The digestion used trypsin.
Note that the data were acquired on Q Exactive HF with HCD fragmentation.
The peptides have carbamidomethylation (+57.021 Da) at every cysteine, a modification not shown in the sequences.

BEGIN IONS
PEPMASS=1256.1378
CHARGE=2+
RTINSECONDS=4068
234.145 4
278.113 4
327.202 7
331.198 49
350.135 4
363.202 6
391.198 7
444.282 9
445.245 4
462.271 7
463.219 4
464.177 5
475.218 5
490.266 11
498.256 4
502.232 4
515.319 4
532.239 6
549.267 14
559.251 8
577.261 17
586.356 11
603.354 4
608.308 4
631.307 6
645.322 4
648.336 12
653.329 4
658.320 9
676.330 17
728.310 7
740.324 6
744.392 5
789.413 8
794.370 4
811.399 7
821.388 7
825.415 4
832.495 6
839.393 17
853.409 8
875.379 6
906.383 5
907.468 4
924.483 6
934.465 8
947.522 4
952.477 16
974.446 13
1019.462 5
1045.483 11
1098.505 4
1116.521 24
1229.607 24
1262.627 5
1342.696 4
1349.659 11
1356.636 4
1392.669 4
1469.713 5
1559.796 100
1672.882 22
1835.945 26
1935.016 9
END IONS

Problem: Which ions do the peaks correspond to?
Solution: y2 = 234.145, int YGG = 278.113, int GGLV = 327.202, y3 = 331.198, b3 = 350.135, int YGGL = 391.198, y4 = 444.282, b5 = 464.177, int PISAE = 498.256, y5 = 515.319, a6 = 549.267, b6-H2O = 559.251, b6 = 577.261, y6 = 586.356, a7 = 648.336, b7-H2O = 658.320, b7 = 676.330, a8 = 811.399, b8-H2O = 821.388, y8 = 832.495, b8 = 839.393, a9 = 924.483, b9-H2O = 934.465, y9 = 947.522, b9 = 952.477, y12 = 1262.627, y13 = 1349.659, y15 = 1559.796, y16 = 1672.882, y17 = 1835.945, y18 = 1935.016

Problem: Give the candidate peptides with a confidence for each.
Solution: GEYGGLVYLPISAEN[Deamidated]DFVAAIPSK, probability 95%

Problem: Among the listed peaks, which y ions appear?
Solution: y2, y3, y4, y5, y6, y8, y9, y12, y13, y15, y16, y17 and y18.

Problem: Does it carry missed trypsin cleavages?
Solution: No missed sites.

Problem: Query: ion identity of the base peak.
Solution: At m/z 1559.796: y15, corresponding to the last 15 residues (PISAENDFVAAIPSK), charge 1+.